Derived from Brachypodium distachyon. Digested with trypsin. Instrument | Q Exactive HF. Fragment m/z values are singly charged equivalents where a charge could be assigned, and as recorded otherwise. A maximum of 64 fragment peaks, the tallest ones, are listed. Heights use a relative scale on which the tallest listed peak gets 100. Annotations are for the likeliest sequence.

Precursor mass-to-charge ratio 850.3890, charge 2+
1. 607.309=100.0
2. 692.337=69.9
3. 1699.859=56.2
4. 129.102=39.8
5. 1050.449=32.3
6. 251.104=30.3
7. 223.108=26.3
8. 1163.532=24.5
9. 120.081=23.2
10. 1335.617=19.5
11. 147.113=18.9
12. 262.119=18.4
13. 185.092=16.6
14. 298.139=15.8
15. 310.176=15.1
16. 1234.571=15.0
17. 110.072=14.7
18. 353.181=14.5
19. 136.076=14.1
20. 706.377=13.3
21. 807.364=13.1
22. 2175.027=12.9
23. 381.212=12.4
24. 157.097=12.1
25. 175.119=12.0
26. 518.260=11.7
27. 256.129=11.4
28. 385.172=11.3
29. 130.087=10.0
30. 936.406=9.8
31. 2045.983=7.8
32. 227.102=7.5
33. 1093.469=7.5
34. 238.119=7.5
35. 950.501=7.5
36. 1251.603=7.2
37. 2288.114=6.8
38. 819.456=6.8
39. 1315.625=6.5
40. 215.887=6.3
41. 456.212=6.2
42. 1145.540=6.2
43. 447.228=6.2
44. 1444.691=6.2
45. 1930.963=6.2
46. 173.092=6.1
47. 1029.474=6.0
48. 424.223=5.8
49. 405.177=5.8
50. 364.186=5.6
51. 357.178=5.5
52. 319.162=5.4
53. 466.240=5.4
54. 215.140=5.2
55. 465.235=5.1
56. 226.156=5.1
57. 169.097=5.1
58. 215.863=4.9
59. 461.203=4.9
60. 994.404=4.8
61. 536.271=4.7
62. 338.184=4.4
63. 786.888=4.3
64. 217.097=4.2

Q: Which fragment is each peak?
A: y(5) = 607.309, y(1)-H2O = 129.102, y(1) = 147.113, b(2) = 185.092, internal PAE = 298.139, y(2) = 310.176, imm(Y) = 136.076, y(6) = 706.377, y(3) = 381.212, a(2) = 157.097, b(3) = 256.129, b(4) = 385.172, y(1)-NH3 = 130.087, b(10) = 1093.469, b(3)-H2O = 238.119, y(8) = 950.501, y(11)-CH4SO = 1251.603, y(7) = 819.456, b(5) = 456.212, b(10)-CH4SO = 1029.474, y(3)-NH3 = 364.186, a(4) = 357.178, internal PEAY = 461.203, b(9) = 994.404

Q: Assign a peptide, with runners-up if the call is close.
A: SPAEAM[+15.9949]M[+15.9949]MLVPEAYK, 0.95

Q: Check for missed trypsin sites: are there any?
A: Zero.